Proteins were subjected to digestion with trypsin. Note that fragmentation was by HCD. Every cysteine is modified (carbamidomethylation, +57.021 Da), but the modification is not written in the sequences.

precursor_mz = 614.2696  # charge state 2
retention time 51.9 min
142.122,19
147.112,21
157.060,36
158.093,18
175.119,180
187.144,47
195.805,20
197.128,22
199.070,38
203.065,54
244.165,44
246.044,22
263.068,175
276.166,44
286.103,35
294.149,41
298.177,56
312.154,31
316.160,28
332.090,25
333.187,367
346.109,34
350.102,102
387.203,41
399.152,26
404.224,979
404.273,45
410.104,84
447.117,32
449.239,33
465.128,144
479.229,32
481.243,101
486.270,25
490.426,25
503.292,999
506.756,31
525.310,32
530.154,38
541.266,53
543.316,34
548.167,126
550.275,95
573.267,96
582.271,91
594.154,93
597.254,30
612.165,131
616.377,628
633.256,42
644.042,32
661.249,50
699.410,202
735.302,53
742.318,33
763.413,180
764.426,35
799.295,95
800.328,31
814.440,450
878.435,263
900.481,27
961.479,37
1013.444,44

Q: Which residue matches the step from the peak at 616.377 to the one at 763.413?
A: The two peaks differ by 147.036; this matches methionine (M) with oxidation, residue mass 147.035.

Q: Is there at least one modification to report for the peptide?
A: Yes, the peptide bears oxidation on M3 and oxidation on M5.

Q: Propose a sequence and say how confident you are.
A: SDM[Oxidation]DM[Oxidation]IVAGTR
Estimated confidence: firm

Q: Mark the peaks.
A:
mz,ion
158.093,y1-NH3
175.119,y1
203.065,b2
263.068,internal-DM[Oxidation]
276.166,y2
286.103,b3-CH4SO
316.160,y3-NH3
332.090,b3-H2O
333.187,y3
350.102,b3
404.224,y4
410.104,internal-M[Oxidation]DM[Oxidation]
447.117,b4-H2O
465.128,b4
486.270,y5-NH3
503.292,y5
548.167,b5-CH4SO
582.271,precursor-CH4SO²⁺
594.154,b5-H2O
612.165,b5
616.377,y6
661.249,b6-CH4SO
699.410,y7-CH4SO
763.413,y7
814.440,y8-CH4SO
878.435,y8
961.479,y9-CH4SO

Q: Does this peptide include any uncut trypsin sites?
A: Missed cleavages: none.

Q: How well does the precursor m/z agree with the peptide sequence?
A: Computed m/z 614.2708, giving -2.0 ppm error.

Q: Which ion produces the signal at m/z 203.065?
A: Identity of m/z 203.065: b2 - the first 2 residues (SD), charge 1+.